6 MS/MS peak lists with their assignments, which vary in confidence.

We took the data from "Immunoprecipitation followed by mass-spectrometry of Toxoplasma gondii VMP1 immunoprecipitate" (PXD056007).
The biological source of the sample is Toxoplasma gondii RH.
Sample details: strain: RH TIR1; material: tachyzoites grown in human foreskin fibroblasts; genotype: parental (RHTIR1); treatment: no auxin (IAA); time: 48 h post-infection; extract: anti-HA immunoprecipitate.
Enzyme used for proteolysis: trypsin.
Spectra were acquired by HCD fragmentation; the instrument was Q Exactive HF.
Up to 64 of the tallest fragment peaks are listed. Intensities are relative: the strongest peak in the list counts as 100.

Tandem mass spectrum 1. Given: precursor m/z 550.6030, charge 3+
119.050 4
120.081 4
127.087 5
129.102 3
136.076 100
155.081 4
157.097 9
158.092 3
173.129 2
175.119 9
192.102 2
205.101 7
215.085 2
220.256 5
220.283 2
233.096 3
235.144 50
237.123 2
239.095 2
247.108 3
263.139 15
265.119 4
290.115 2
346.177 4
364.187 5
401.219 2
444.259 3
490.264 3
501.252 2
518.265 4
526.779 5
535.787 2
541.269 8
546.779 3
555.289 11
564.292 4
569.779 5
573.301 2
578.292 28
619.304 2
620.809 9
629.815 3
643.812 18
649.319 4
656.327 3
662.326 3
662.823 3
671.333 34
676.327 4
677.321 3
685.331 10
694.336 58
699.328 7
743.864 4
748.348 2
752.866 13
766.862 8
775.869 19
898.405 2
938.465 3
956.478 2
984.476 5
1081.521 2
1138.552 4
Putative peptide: VYTMGPPREELS[Formyl]SR - 0.45; VYTMGPPREELSS[Formyl]R - 0.45
Peaks accounted for (first sequence): GP-CO internal 127.09; Imm-Y 136.08; GP internal 155.08; y1-NH3 158.09; y1 175.12; TM-CO internal 205.10; TM-H2O internal 215.09; TM internal 233.10; a2 235.14; y4-NH3^2 237.12; YT-H2O internal 247.11; b2 263.14; YT internal 265.12; TMG internal 290.12; b3-H2O 346.18; b3 364.19; y4 490.26; y8^2 501.25; y9-NH3^2 541.27; y10-NH3^2 569.78; y10^2 578.29; y5 619.30; y11^2 643.81; y12-H2O^2 685.33; y12^2 694.34; y6 748.35; y13-H2O^2 766.86; y13^2 775.87; y8-NH3 984.48; y9-NH3 1081.52; y10-NH3 1138.55

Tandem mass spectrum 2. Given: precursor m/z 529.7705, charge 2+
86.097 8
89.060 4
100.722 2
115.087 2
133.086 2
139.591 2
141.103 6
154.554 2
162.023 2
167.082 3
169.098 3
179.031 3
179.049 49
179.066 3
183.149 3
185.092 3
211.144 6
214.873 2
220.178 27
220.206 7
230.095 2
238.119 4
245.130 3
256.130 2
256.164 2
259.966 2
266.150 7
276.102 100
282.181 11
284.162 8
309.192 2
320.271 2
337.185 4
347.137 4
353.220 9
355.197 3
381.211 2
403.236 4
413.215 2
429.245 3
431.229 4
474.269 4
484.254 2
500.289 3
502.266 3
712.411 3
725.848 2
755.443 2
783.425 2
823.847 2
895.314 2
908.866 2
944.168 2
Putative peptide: APSVFPLAPC[Carbamidomethyl] - 0.99
Peaks accounted for: Imm-L/I 86.10; a2 141.10; PS-H2O internal 167.08; b2 169.10; y1 179.05; PL-CO internal 183.15; PS internal 185.09; PL internal 211.14; b3-H2O 238.12; FP internal 245.13; b3 256.13; PSV-H2O internal 266.15; y2 276.10; PLA internal 282.18; PSV internal 284.16; b4-H2O 337.19; y3 347.14; b4 355.20; PSVF internal 431.23; a5 474.27; b5-H2O 484.25; b5 502.27; b7 712.41

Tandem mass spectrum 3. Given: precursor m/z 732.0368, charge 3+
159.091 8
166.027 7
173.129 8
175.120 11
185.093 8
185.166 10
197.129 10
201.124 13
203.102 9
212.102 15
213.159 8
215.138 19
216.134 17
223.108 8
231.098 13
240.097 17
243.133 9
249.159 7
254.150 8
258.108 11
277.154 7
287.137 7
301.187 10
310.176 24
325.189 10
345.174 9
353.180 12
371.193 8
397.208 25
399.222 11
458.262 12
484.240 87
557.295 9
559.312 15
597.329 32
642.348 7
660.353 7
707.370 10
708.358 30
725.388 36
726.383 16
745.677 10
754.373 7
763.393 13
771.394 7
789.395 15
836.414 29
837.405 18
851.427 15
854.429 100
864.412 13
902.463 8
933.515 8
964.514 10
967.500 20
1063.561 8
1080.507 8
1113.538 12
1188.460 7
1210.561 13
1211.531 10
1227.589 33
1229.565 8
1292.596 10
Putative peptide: SKELTTEID[Dehydrated]NNIEQISSYK - 0.85
Peaks accounted for: IS-CO internal 173.13; TT-H2O internal 185.09; LT-H2O internal 197.13; IS internal 201.12; TT internal 203.10; LT internal 215.14; b2 216.13; TE internal 231.10; EQ-H2O internal 240.10; EL internal 243.13; EQ internal 258.11; y2 310.18; b3 345.17; IEQ-H2O internal 353.18; IEQ internal 371.19; y3 397.21; b4 458.26; y4 484.24; b5 559.31; y5 597.33; b6-H2O 642.35; b6 660.35; y6-H2O 707.37; y6-NH3 708.36; y6 725.39; b7-H2O 771.39; b7 789.40; y7-H2O 836.41; y7-NH3 837.41; y7 854.43; y8 967.50; y9-H2O 1063.56; b10 1113.54; b11-NH3 1210.56; b11 1227.59; y11 1292.60

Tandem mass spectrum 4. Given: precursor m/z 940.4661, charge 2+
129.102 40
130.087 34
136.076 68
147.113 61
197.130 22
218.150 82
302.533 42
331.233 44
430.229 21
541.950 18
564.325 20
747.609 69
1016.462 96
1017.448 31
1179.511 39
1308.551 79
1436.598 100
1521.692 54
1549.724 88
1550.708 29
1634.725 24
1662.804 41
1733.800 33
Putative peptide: T[Formyl]LNDMRQEYEQLIAK - 0.40; [Formyl]-TLNDMRQEYEQLIAK - 0.20
Peaks accounted for (first sequence): y1-H2O 129.10; y1-NH3 130.09; Imm-Y 136.08; y1 147.11; y2 218.15; y3 331.23; b8 1016.46; b9 1179.51; b10 1308.55; b11 1436.60; b12 1549.72; b13 1662.80; b14 1733.80

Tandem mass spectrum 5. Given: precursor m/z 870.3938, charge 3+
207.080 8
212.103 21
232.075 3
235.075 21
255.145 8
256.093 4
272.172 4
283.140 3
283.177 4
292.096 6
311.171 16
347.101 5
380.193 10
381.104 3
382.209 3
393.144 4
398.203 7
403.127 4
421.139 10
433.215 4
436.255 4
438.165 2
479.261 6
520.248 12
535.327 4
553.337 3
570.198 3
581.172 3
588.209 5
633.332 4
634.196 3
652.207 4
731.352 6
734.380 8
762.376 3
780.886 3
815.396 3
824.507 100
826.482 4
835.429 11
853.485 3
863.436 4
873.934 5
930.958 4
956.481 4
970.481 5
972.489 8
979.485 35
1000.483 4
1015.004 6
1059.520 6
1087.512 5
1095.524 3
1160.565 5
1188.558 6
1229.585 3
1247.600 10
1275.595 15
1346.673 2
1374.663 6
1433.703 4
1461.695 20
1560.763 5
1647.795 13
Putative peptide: M[Oxidation]SGEC[Carbamidomethyl]APNVSVS[Formyl]VSTSHTTISGGGSR - 0.40; M[Oxidation]SGEC[Carbamidomethyl]APNVSVSVS[Formyl]TSHTTISGGGSR - 0.20; M[Oxidation]SGEC[Carbamidomethyl]APNVSVSVST[Formyl]SHTTISGGGSR - 0.15; M[Oxidation]SGEC[Carbamidomethyl]APNVSVSVSTS[Formyl]HTTISGGGSR - 0.15
Peaks accounted for (first sequence): a2 207.08; PN internal 212.10; C[Carbamidomethyl]A internal 232.08; b2 235.08; APN internal 283.14; b3 292.10; PNV internal 311.17; GEC[Carbamidomethyl] internal 347.10; APNV internal 382.21; a4 393.14; PNVS internal 398.20; b4-H2O 403.13; b4 421.14; y5 433.22; y6 520.25; b5 581.17; b6-CH4SO 588.21; y7 633.33; b6-H2O 634.20; b6 652.21; y15^2 731.35; y8 734.38; y16^2 780.89; y17-H2O^2 815.40; y9 835.43; y18^2 873.93; y19^2 930.96; y20-H2O^2 970.48; y10 972.49; y20^2 979.49; y21^2 1015.00; y11 1059.52; y12 1160.57; y13-H2O 1229.59; y13 1247.60; y14 1346.67; y15 1461.70; y16 1560.76; y17 1647.80

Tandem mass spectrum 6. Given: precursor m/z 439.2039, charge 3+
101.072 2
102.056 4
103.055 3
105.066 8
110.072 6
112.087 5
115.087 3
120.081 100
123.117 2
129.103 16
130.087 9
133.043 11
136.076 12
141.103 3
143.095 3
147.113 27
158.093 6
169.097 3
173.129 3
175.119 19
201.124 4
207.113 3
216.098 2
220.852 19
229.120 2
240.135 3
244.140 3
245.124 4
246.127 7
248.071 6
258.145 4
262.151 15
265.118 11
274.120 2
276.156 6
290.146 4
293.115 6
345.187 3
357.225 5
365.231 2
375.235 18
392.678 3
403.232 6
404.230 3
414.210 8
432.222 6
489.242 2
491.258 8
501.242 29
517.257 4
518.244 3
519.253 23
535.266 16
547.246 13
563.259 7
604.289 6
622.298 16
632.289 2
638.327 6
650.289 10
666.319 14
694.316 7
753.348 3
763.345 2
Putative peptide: RSTSSFS[Formyl]C[Carbamidomethyl]LSR - 0.60; RSTSS[Formyl]FSC[Carbamidomethyl]LSR - 0.20
Peaks accounted for (first sequence): Imm-R-NH3 112.09; Imm-F 120.08; Imm-C(cam) 133.04; y1-NH3 158.09; LS-CO internal 173.13; y1 175.12; LS internal 201.12; b2 244.14; y2-NH3 245.12; C[Carbamidomethyl]L-CO internal 246.13; y2 262.15; C[Carbamidomethyl]L internal 274.12; b3 345.19; y3-H2O 357.23; y3 375.24; b4-H2O 414.21; b4 432.22; a5 491.26; b5-H2O 501.24; y4-H2O 517.26; y4-NH3 518.24; b5 519.25; y4 535.27; a6 638.33; y5 650.29; b6 666.32